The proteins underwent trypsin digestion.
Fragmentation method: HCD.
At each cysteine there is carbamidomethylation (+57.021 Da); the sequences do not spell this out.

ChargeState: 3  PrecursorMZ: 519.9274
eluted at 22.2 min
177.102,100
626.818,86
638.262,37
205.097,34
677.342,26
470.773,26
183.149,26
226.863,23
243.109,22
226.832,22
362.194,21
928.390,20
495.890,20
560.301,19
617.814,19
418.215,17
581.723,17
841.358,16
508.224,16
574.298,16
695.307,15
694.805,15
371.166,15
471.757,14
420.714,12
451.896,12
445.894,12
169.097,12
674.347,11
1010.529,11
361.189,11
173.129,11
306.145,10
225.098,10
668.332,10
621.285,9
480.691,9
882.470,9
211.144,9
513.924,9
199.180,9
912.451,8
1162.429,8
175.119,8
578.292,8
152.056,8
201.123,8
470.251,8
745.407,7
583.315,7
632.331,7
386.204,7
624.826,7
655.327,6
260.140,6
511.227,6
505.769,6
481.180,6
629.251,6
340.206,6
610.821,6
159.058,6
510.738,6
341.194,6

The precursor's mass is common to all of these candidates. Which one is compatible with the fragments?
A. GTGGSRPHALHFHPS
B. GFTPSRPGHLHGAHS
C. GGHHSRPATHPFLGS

GFTPSRPGHLHGAHS, listed as B. In terms of matched b and y ions, the counts are 0 for A, 9 for B and 0 for C.

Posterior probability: 0.99
Fragment annotation:
177.102,a2
205.097,b2
225.098,y2-18
243.109,y2
306.145,b3
341.194,internal-PSR
371.166,y4
418.215,y12^3
451.896,y13^3
508.224,y5
513.924,parent-18^3
578.292,y11^2
617.814,y12-18^2
626.818,y12^2
632.331,internal-PSRPGH
668.332,y13-18^2
677.342,y13^2
912.451,y9